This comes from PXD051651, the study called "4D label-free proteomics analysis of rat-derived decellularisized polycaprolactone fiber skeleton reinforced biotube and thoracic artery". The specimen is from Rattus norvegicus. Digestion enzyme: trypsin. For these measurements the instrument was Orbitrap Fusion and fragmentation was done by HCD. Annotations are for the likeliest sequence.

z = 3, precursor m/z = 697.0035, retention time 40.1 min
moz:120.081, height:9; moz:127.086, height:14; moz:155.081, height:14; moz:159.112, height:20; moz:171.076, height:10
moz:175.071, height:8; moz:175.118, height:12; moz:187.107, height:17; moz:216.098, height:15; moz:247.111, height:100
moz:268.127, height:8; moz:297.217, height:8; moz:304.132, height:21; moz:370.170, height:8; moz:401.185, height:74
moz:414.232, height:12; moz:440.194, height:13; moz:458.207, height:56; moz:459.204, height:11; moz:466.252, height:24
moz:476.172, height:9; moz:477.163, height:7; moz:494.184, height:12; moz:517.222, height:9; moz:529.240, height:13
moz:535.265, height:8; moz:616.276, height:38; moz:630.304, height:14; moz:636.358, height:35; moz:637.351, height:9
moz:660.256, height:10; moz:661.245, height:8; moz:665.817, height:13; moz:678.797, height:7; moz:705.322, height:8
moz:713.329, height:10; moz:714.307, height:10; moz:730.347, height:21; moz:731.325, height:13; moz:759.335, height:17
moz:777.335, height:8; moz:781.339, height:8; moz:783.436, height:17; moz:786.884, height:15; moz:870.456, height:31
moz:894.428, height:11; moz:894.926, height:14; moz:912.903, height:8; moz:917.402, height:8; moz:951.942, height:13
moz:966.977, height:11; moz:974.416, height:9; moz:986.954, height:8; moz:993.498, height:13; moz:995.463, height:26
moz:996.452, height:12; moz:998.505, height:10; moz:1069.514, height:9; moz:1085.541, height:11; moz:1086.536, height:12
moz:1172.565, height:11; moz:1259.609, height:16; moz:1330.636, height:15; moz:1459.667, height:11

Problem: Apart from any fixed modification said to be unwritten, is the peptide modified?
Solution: The answer is no.

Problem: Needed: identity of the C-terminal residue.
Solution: Arginine, symbol R.

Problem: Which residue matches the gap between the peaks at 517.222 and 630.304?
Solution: The spacing comes out at 113.082. That corresponds to leucine or isoleucine (L/I), residue mass 113.084.

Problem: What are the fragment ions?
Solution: 120.081 is immonium F, 159.112 is a2, 175.118 is y1, 187.107 is b2, 466.252 is y4, 517.222 is b5, 630.304 is b6, 636.358 is y6, 665.817 is y13^2+, 730.347 is y14^2+, 759.335 is b7, 783.436 is y7, 786.884 is y15^2+, 870.456 is y8, 894.428 is y17^2+, 894.926 is y17^2+ 13C, 917.402 is b9, 951.942 is y18^2+, 986.954 is y19-NH3^2+, 995.463 is y19^2+, 998.505 is y9, 1085.541 is y10, 1086.536 is y10 13C, 1172.565 is y11, 1259.609 is y12, 1330.636 is y13, 1459.667 is y14

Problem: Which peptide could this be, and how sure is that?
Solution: VSDSQLEASSSQSFGLGPHR
Match probability: 0.99

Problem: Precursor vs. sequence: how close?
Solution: Error +0.7 ppm vs. calculated m/z 697.0030.